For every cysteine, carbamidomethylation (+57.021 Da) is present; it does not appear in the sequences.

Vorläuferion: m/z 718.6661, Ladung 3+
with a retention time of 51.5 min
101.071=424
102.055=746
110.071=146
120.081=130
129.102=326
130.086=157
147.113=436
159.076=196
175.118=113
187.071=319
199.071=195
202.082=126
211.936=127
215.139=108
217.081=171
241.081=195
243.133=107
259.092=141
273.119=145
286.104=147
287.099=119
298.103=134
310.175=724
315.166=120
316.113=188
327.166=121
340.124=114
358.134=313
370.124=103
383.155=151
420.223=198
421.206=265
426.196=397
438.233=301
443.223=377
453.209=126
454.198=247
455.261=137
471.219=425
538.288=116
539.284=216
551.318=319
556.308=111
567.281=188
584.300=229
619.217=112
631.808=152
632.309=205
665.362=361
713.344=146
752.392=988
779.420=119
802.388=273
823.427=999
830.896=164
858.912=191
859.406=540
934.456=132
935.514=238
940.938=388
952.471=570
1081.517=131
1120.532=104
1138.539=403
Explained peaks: 147.113 y1, 310.175 y2, 438.233 y3, 551.318 y4, 665.362 y5, 752.392 y6, 823.427 y7, 952.471 y8, 1081.517 y9, 1138.539 y10, 358.134 b4, 471.219 b5, 584.300 b6, 713.344 b7, 129.102 y1-H2O, 130.086 y1-NH3, 420.223 y3-H2O, 421.206 y3-NH3, 934.456 y8-H2O, 1120.532 y10-H2O, 340.124 b4-H2O, 453.209 b5-H2O, 454.198 b5-NH3, 567.281 b6-NH3, 101.071 a2, 443.223 a5, 556.308 a6, 159.076 int(AS), 187.071 int(EG), 199.071 int(ES-H2O), 202.082 int(SN), 215.139 int(IE-CO), 217.081 int(ES), 241.081 int(EE-H2O), 243.133 int(IE), 259.092 int(EE), 273.119 int(ASN), 287.099 int(GND), 298.103 int(EGE-H2O), 315.166 int(SNL), 316.113 int(EGE), 102.055 E immonium
Leading candidate: AGNDLIESSEGEEASNLQYK
Match probability: 0.99
Monoisotopic mass: 2152.9760 Da
Cleavages seen: 14 of 19
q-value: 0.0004
Neutral mass: 2152.976 Da
Stretches of unproven order: A1-D4, S8-E10

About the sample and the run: The study's record names Mus musculus and Rattus norvegicus. Conditions of this sample: material: brain plasma membrane-enriched fraction; genotype: TRPC1 knockout; treatment: affinity purification with anti-TRPC1 antibodies (1A+1B); extract: solubilised in ComplexioLyte CL-91. Digestion: trypsin.